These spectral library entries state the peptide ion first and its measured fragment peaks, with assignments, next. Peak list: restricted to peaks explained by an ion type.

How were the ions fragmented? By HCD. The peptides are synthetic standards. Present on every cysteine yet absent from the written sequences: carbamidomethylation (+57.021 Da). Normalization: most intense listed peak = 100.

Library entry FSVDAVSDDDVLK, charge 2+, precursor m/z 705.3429
- 120.081 (44) imm F
- 129.102 (6) y1-H2O
- 130.085 (4) y1-NH3
- 147.113 (9) y1
- 159.113 (9) SV-CO internal
- 169.096 (3) SV-H2O internal
- 187.070 (4) DA internal
- 187.108 (8) SV internal
- 207.113 (30) a2
- 215.102 (7) VD internal
- 217.097 (28) b2-H2O
- 235.108 (35) b2
- 258.144 (3) AVS internal
- 260.197 (14) y2
- 286.140 (15) VDA internal
- 302.134 (15) SVD internal
- 316.166 (25) b3-H2O
- 330.128 (3) DDV internal
- 359.265 (9) y3
- 373.172 (11) SVDA internal
- 431.194 (4) b4-H2O
- 433.120 (12) SDDD internal
- 449.202 (15) b4
- 472.238 (4) y9-H2O++
- 474.295 (10) y4
- 492.244 (3) a5
- 502.231 (7) b5-H2O
- 520.242 (7) b5
- 791.377 (86) y7
- 890.445 (49) y8
- 961.483 (44) y9
- 1058.501 (4) y10-H2O
- 1076.509 (100) y10
- 1175.578 (19) y11
- 1262.620 (16) y12
Conf.: 0.99

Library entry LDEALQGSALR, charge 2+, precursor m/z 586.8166
- 157.133 (7) AL-CO internal
- 158.093 (3) y1-NH3
- 173.092 (4) EA-CO internal
- 175.119 (21) y1
- 183.077 (2) EA-H2O internal
- 185.129 (5) AL internal
- 201.088 (13) EA internal
- 201.123 (29) a2
- 217.082 (3) DE-CO internal
- 229.118 (64) b2
- 242.150 (6) LQ internal
- 245.077 (25) DE internal
- 271.176 (5) y2-NH3
- 288.203 (5) y2
- 296.160 (3) EAL-H2O internal
- 298.103 (4) DEA-H2O internal
- 307.174 (4) y6-H2O++
- 313.187 (3) ALQ internal
- 314.169 (2) EAL internal
- 316.114 (44) DEA internal
- 329.181 (2) GSAL internal
- 330.164 (4) a3
- 340.150 (5) b3-H2O
- 358.161 (28) b3
- 359.240 (7) y3
- 401.203 (4) a4
- 411.185 (6) b4-H2O
- 429.196 (24) b4
- 446.272 (10) y4
- 485.282 (2) y5-H2O
- 486.270 (4) y5-NH3
- 503.293 (86) y5
- 613.341 (11) y6-H2O
- 614.327 (25) y6-NH3
- 631.352 (100) y6
- 727.411 (4) y7-NH3
- 744.436 (70) y7
- 798.447 (3) y8-NH3
- 815.473 (44) y8
- 926.504 (6) y9-H2O
- 927.490 (3) y9-NH3
- 944.515 (30) y9
- 1059.543 (26) y10
Conf.: 0.99

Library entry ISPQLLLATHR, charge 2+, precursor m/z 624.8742
- 110.071 (3) imm H
- 157.097 (3) SP-CO internal
- 173.093 (2) AT internal
- 173.128 (11) a2
- 175.119 (8) y1
- 183.112 (2) b2-H2O
- 185.091 (4) SP internal
- 198.123 (5) PQ-CO internal
- 201.123 (8) b2
- 226.118 (28) PQ internal
- 312.179 (3) y2
- 313.149 (3) SPQ internal
- 339.202 (16) PQL internal
- 408.229 (2) b4-H2O
- 413.225 (9) y3
- 426.235 (5) b4
- 452.287 (6) PQLL internal
- 467.287 (5) y8-H2O++
- 467.779 (4) y8-NH3++
- 476.292 (4) y8++
- 484.263 (19) y4
- 511.326 (2) a5
- 515.811 (2) y9-H2O++
- 516.303 (3) y9-NH3++
- 521.303 (2) b5-H2O
- 524.817 (100) y9++
- 539.321 (5) b5
- 565.371 (2) PQLLL internal
- 568.332 (18) y10++
- 597.349 (28) y5
- 652.401 (2) b6
- 710.429 (30) y6
- 823.514 (37) y7
- 934.549 (3) y8-NH3
- 951.572 (9) y8
- 1048.627 (15) y9
Conf.: 0.99